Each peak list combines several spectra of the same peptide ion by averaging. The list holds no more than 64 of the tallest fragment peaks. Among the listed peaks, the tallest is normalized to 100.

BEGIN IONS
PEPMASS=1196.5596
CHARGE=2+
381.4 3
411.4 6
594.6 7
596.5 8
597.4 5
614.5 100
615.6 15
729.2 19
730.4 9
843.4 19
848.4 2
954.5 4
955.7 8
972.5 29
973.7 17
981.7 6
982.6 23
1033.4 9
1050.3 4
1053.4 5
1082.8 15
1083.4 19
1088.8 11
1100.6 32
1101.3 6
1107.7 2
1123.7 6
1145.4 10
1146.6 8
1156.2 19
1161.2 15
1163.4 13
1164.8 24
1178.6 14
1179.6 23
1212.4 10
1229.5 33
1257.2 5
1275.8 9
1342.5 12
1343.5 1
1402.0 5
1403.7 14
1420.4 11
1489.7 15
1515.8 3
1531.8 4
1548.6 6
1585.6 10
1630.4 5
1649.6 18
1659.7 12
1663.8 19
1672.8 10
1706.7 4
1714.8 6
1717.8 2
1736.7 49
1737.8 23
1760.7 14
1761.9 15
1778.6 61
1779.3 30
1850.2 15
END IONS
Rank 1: ISIDNLSC[+57.0215]M[+15.9949]LEQENDPTQLR (prob. 0.99)
Theoretical neutral mass: 2391.1046 Da
Explained intensity: 61%
Bonds covered: 11 of 19
Identified fragments:
ion	m/z
y5	614.5
b15	1778.6
y14	1736.7
y10	1229.5
y9	1100.6
y8	972.5
y16^2	982.6
y14+i	1737.8
b14	1663.8
y6	729.2
y9-NH3	1083.4
y7	843.4
y13	1649.6
y12	1489.7
y5+i	615.6
b12-NH3	1403.7
b15-H2O	1760.7
b10	1163.4
y11	1342.5
b12	1420.4
b10-H2O	1145.4
b9-NH3	1033.4
b4-H2O	411.4
y8-H2O	954.5
b9	1050.3
b13-H2O	1531.8
y11+i	1343.5

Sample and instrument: The specimen is from Schizosaccharomyces pombe. The data were collected using CID fragmentation. Fragments were measured at unit resolution, so match them within 0.5 m/z.